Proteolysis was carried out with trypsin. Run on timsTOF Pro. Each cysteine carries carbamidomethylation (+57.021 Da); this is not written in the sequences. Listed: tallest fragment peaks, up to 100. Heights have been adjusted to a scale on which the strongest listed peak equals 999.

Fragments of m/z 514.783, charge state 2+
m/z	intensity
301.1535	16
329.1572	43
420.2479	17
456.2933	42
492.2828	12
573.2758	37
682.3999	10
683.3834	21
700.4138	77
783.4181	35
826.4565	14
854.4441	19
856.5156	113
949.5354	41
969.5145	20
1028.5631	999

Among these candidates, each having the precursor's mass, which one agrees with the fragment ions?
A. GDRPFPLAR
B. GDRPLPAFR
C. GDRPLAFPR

The answer is A, GDRPFPLAR.

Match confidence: high
Ions assigned:
456.2933 y4
700.4138 y6
856.5156 y7
329.1572 b3
573.2758 b5
783.4181 b7
854.4441 b8
683.3834 y6-NH3
420.2479 y7-NH3(2+)
826.4565 a8
1028.5631 prec